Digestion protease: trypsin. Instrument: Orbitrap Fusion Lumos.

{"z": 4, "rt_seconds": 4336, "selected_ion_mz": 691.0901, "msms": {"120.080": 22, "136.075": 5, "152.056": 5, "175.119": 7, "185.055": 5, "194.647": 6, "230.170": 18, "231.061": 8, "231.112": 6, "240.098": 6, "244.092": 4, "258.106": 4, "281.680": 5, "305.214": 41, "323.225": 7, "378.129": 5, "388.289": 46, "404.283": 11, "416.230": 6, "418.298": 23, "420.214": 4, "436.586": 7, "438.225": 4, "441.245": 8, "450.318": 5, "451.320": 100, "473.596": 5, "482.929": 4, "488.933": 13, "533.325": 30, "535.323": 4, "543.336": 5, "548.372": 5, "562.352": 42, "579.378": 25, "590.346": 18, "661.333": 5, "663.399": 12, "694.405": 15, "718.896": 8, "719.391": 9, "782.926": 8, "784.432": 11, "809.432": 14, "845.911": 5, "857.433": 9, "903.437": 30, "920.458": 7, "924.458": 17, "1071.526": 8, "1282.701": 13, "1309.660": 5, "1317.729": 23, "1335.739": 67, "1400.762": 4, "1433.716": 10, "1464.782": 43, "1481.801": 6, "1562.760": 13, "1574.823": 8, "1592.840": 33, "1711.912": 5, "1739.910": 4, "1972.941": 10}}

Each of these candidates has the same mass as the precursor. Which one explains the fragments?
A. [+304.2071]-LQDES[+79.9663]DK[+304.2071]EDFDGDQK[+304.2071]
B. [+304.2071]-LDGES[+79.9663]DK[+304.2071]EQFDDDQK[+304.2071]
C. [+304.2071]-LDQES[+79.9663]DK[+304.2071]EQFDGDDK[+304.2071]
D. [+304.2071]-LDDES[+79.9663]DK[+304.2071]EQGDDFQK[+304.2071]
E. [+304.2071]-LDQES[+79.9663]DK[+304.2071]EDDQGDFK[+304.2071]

B.

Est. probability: 99%
Ion assignments: 451.320 y1, 579.378 y2, 694.405 y3, 809.432 y4, 924.458 y5, 1071.526 y6, 418.298 b1, 533.325 b2, 590.346 b3, 719.391 b4, 1433.716 b7, 1562.760 b8, 845.911 b9++, 281.680 y2-NH3++, 903.437 b6-H3PO4, 1335.739 b7-H3PO4, 1464.782 b8-H3PO4, 1592.840 b9-H3PO4, 1739.910 b10-H3PO4, 562.352 a3, 231.061 internal-DD, 240.098 internal-EQ-H2O, 244.092 internal-DQ, 258.106 internal-EQ, 378.129 internal-FDD, 120.080 imm F, 305.214 intact tag